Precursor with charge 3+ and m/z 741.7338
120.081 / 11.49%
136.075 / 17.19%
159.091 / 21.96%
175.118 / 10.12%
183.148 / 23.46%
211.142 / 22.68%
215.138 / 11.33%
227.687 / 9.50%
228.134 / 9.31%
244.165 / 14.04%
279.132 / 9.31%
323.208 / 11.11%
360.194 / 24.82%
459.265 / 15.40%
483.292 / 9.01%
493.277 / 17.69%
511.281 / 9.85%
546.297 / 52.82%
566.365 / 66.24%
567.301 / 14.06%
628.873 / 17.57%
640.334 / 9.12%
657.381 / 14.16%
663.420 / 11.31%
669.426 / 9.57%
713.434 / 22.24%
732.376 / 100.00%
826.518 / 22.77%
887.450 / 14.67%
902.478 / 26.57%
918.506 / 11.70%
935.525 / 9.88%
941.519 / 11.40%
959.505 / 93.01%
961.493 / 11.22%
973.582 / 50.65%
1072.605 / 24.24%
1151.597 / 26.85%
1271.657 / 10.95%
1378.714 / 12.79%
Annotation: {"732.376": "y6", "959.505": "y9", "546.297": "y5", "1151.597": "b11", "902.478": "y8", "360.194": "y3", "183.148": "a2", "211.142": "b2", "159.091": "immonium W", "459.265": "y4", "567.301": "b11-18^2+", "1378.714": "b14", "918.506": "b9-17", "663.420": "b6", "323.208": "b6-18^2+", "175.118": "y1", "935.525": "b9", "228.134": "internal LGG"}
Interpretation: IPPAIK[Carbamyl]SANSELGGIWSVGQR
Match confidence: 80%

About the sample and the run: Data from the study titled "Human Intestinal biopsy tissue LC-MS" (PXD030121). The origin of the sample is Homo sapiens. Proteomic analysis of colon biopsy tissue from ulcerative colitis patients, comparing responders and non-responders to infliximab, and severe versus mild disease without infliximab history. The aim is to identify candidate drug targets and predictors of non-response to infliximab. Conditions of this sample: material: colon biopsy tissue; clinical group: severe ulcerative colitis; treatment: none (no infliximab history). The protease used was trypsin. Instrument: Orbitrap Exploris 480, HCD.